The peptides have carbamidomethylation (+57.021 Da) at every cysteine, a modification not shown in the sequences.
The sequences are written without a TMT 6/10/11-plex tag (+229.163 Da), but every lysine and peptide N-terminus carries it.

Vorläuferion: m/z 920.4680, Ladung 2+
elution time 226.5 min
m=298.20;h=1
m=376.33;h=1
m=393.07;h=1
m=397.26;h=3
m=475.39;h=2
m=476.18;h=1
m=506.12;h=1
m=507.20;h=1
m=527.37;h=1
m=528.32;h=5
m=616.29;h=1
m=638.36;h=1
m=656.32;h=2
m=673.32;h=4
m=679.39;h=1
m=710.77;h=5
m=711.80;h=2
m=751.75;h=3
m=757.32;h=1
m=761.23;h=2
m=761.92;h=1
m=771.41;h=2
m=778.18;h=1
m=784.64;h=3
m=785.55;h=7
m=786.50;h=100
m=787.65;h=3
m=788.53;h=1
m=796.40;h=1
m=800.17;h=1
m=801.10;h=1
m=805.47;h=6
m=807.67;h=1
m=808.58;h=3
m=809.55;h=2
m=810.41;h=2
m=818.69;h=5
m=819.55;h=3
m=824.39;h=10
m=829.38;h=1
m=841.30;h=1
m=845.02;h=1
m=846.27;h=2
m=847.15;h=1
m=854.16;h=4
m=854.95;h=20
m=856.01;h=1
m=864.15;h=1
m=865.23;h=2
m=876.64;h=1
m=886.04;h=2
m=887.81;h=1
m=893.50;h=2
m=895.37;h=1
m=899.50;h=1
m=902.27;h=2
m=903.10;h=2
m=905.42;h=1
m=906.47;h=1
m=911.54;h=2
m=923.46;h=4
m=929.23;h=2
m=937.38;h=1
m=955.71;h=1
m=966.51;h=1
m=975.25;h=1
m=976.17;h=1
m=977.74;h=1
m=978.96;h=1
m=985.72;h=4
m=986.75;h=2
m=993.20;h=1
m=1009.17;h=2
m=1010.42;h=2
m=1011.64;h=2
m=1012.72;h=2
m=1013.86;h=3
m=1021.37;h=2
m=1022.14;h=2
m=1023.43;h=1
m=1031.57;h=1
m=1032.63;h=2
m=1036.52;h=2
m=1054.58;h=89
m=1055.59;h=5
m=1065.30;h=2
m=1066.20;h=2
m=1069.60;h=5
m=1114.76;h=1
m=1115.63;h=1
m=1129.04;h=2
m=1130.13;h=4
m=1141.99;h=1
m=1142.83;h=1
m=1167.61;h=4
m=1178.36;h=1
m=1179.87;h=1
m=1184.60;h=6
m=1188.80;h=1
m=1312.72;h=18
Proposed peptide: ENAEIPWDQPAEVL, 0.90
Formula: C80[13C]4H127N18[15N]O27
Monoisotopic mass: 1838.9253 Da
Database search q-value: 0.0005
Specificity: one end was not made by the enzyme
Stretches of unproven order: E1-E4, P6-W7, P10-L14
Annotation: b5 786.50; y9 1054.58; b9 1312.72; b8 1184.60; y5 528.32; y9 iso1 1055.59; b7 1069.60; b4 673.32; b5 iso1 787.65; y9-H2O 1036.52; y7 771.41

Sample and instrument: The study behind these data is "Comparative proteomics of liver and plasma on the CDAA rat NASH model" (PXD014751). The sample analysed here came from Rattus norvegicus. Sample details: strain: Han Wistar (RjHan:WI); time: 12 weeks on diet; diet: CDAA and CSAA animals mixed in one TMT plex. Protease for the digest: trypsin. Tandem mass spectra were obtained on Orbitrap Fusion Lumos by means of CID fragmentation. MS2 resolution: low (0.5 m/z tolerance).